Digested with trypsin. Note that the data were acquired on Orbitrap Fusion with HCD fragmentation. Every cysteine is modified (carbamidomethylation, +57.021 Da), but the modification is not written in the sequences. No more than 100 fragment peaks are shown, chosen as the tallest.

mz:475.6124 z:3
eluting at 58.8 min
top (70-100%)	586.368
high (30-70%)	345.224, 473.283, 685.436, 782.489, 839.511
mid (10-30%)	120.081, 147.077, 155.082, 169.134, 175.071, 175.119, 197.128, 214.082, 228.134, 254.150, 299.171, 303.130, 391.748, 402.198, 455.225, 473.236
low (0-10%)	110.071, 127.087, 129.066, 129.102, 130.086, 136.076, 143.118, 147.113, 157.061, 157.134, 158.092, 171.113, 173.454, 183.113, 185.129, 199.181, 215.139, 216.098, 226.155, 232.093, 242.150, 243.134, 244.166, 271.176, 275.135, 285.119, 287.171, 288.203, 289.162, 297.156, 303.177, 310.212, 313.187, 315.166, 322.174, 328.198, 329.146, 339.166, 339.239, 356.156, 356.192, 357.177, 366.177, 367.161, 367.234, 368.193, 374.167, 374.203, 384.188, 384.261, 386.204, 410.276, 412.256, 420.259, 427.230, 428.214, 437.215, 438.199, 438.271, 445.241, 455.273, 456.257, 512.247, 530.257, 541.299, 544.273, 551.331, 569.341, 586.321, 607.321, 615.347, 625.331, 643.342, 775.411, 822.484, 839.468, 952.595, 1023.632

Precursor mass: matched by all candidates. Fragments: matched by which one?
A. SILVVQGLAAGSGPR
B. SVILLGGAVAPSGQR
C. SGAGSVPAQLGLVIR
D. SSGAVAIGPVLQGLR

It's D: SSGAVAIGPVLQGLR. Ion matches (b and y): 3 for A, 3 for B, 3 for C and 20 for D.

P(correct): 0.99
Fragment ions:
y1: 175.12
y2: 288.20
y3: 345.22
y4: 473.28
y5: 586.37
y6: 685.44
y7: 782.49
y7^2: 391.75
y8: 839.51
y8^2: 420.26
y9: 952.60
y10: 1023.63
b2: 175.07
b3: 232.09
b4: 303.13
b5: 402.20
b6: 473.24
b7: 586.32
b8: 643.34
b10: 839.47
y1-NH3: 158.09
y2-NH3: 271.18
y3-NH3: 328.20
y4-H2O: 455.27
y4-NH3: 456.26
y5-NH3: 569.34
y8-NH3: 822.48
b2-H2O: 157.06
b3-H2O: 214.08
b4-H2O: 285.12
b5-H2O: 384.19
b6-H2O: 455.23
b8-H2O: 625.33
a2: 147.08
a4: 275.14
a5: 374.20
a6: 445.24
a8: 615.35
int GP-CO: 127.09
int GA: 129.07
int AV-CO: 143.12
int GP: 155.08
int AI-CO: 157.13
int PV-CO: 169.13
int AV: 171.11
int AI: 185.13
int PV: 197.13
int SGA: 216.10
int GAV: 228.13
int LQ: 242.15
int GPV: 254.15
int LQG: 299.17
int PVL: 310.21
int SGAV: 315.17
int IGPV: 367.23
int LQGL: 412.26
int PVLQ: 438.27